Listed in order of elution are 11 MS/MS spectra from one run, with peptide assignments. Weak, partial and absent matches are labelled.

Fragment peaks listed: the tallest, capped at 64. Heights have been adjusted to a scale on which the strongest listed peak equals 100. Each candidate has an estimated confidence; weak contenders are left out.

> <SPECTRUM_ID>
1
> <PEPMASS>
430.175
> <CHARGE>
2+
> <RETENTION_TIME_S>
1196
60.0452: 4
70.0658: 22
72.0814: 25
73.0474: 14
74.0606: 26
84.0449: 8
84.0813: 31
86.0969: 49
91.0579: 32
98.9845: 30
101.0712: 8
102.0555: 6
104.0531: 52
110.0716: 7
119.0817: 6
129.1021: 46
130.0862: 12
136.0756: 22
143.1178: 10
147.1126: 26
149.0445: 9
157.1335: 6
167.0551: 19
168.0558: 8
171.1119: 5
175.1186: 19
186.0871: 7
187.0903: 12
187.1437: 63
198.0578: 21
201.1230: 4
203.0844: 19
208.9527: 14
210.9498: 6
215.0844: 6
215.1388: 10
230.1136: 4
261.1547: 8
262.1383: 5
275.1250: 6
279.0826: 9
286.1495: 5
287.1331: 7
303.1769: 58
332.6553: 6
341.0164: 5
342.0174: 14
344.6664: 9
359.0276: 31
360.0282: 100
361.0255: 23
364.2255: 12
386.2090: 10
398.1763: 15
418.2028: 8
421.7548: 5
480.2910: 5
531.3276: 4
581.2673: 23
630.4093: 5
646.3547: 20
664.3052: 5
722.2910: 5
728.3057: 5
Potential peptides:
#1 MAM(+15.99)DGYR | 30%
Explained peaks: 175.1186 = y1, 728.3057 = y6, 203.0844 = b2, 664.3052 = y6-64, 398.1763 = parent-64^2, 104.0531 = imm. M, 136.0756 = imm. Y

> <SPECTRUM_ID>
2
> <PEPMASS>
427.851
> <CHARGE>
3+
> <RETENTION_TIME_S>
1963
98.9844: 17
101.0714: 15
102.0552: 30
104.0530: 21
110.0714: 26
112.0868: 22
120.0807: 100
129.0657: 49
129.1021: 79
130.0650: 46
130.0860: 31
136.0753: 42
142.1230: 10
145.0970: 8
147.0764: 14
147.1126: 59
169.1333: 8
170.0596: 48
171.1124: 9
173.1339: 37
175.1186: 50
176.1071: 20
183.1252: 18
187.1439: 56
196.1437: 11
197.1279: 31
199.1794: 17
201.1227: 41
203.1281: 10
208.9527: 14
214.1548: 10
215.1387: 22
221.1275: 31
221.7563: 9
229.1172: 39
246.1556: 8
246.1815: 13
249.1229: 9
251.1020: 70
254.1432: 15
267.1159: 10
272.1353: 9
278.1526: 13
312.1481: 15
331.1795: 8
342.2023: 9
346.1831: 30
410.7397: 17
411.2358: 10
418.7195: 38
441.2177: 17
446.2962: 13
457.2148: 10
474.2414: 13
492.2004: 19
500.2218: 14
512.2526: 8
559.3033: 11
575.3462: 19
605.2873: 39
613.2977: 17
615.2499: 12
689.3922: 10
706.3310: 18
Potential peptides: no peptide assigned

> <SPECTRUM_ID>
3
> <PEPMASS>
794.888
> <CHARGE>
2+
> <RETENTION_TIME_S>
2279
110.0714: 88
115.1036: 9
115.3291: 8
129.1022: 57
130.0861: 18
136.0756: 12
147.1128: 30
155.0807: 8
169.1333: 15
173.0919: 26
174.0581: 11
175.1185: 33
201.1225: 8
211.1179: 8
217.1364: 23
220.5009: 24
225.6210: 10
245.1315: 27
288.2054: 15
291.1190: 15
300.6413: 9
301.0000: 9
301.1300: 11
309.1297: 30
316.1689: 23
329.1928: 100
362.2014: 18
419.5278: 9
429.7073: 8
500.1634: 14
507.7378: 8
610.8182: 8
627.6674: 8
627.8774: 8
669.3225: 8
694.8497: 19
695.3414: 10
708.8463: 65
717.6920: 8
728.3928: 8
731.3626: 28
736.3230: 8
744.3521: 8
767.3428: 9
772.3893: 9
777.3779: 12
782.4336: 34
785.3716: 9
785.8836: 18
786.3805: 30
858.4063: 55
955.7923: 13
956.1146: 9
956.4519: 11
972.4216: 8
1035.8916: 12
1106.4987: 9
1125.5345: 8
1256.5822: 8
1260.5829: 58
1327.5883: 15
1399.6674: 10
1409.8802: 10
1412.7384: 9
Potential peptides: unknown

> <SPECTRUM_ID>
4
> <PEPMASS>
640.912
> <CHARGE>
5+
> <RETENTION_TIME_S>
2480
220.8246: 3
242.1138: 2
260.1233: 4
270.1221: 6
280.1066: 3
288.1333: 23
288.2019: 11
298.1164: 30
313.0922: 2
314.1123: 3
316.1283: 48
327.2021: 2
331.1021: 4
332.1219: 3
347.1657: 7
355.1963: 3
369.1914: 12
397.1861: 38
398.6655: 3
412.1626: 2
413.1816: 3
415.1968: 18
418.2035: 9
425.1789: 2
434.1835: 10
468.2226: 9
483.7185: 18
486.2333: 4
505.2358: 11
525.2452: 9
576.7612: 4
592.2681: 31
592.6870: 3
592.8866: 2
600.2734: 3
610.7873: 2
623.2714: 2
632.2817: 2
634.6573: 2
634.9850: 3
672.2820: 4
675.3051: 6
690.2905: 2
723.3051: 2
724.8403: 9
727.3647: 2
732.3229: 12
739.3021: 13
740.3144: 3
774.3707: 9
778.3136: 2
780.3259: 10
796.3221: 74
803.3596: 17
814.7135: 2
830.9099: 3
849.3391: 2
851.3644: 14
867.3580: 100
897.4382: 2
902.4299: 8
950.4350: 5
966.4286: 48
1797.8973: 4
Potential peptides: not identified

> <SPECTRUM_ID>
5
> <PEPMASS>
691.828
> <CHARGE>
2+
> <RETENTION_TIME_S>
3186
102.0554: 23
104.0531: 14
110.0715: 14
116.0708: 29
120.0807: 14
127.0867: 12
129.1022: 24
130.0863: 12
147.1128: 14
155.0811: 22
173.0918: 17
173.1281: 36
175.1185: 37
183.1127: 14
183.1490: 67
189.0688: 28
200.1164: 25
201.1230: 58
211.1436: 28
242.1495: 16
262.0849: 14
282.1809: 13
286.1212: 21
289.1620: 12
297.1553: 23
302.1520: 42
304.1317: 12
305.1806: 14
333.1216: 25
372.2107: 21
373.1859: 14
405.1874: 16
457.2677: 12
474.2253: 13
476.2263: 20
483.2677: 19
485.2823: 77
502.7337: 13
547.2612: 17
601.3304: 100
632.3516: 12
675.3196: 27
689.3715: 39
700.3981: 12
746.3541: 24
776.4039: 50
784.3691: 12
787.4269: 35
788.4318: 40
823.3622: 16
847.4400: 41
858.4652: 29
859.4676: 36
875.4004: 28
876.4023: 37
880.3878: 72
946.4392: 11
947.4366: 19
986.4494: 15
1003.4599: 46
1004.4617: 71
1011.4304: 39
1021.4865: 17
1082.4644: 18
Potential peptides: unknown

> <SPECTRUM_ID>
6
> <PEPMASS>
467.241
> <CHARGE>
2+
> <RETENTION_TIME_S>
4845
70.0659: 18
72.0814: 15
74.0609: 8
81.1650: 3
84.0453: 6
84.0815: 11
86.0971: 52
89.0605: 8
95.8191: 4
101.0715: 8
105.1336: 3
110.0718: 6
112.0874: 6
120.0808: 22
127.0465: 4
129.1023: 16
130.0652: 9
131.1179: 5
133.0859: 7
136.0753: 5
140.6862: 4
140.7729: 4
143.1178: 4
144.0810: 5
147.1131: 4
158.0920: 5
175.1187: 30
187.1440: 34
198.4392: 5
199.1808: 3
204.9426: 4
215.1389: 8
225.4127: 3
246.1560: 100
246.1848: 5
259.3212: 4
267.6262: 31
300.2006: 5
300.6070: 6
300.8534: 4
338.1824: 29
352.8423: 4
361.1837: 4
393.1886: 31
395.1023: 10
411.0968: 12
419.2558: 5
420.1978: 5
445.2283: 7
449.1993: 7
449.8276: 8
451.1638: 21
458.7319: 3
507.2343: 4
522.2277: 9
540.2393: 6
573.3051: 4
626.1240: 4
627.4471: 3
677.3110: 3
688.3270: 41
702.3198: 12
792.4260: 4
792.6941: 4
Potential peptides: unassigned

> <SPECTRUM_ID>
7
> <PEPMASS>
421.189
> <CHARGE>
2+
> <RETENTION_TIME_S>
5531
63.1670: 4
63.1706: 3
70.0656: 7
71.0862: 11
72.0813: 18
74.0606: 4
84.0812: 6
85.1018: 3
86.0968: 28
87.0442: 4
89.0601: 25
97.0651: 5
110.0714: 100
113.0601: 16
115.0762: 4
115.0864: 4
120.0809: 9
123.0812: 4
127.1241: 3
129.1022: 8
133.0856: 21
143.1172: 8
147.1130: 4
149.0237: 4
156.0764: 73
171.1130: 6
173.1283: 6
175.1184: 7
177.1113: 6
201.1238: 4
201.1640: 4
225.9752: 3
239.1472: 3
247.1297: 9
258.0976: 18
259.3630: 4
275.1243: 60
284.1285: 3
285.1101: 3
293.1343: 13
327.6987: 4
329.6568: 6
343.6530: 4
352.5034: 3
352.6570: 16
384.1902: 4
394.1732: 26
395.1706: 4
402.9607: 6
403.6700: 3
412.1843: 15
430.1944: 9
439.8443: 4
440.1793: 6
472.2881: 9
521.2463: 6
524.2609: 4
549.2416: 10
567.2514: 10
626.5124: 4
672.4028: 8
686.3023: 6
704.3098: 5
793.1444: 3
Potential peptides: unknown

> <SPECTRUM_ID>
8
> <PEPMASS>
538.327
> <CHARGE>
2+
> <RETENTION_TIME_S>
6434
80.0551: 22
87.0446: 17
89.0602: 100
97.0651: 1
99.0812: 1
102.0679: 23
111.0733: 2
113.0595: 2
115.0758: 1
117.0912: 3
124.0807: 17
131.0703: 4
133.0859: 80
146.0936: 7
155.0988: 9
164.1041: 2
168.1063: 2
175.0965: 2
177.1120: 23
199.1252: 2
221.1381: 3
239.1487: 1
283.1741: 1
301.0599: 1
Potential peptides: no peptide assigned

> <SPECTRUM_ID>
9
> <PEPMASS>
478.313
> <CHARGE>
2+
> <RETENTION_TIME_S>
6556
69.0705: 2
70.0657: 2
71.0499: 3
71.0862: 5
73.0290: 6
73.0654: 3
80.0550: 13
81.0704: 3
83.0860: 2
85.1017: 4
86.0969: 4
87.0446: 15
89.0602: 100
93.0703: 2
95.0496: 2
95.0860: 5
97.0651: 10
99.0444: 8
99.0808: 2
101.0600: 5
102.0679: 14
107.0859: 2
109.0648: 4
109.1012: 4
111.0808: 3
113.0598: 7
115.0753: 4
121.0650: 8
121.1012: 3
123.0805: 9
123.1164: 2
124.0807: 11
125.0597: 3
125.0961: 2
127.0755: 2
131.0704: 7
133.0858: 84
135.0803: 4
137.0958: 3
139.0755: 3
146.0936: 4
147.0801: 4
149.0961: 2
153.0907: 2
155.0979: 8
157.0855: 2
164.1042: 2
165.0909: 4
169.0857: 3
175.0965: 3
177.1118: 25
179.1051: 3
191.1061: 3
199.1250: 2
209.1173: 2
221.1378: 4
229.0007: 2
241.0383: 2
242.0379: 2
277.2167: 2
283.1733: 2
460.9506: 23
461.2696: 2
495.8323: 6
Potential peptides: unidentified

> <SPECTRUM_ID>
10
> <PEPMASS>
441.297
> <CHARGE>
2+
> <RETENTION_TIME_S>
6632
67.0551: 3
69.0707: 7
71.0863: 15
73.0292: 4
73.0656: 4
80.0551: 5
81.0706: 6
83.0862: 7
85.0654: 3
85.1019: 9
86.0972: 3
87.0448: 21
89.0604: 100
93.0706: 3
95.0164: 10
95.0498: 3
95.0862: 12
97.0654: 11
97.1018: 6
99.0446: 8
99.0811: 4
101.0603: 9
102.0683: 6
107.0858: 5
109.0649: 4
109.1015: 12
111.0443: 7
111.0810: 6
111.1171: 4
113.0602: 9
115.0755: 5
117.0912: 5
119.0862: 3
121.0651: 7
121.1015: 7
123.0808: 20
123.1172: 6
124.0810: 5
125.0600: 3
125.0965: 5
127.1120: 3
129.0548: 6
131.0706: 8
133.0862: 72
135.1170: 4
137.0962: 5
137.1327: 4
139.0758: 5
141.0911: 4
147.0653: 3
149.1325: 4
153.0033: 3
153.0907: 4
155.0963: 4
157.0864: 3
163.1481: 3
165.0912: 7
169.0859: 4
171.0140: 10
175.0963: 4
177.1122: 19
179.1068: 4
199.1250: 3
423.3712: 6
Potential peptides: unknown

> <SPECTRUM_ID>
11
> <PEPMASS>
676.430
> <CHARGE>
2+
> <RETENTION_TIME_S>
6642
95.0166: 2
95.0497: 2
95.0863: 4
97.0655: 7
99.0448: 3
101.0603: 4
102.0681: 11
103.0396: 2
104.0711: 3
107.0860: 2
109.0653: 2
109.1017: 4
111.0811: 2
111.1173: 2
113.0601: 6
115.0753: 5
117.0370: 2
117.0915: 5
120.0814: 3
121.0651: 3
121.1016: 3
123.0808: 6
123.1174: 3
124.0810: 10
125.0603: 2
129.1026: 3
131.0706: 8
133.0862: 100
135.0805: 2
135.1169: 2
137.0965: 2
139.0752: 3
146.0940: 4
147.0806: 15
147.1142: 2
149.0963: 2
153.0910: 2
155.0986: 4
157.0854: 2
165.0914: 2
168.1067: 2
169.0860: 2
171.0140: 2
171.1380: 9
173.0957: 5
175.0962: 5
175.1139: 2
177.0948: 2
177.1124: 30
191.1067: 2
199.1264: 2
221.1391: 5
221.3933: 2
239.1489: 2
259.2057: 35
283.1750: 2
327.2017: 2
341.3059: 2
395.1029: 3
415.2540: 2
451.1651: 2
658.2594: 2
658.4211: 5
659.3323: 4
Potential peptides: no confident match

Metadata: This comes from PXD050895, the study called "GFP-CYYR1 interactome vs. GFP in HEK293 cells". Source organism: Homo sapiens. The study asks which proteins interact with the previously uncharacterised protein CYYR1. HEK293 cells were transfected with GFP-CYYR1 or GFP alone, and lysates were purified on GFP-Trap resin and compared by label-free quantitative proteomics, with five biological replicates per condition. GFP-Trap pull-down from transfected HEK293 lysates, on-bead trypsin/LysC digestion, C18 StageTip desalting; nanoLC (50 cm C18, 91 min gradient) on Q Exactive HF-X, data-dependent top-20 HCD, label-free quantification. Sample conditions: strain: HEK293; material: cell lysate; extract: GFP-Trap affinity pull-down. The proteins were cleaved with trypsin. MS instrument: Q Exactive HF-X | fragmentation: HCD.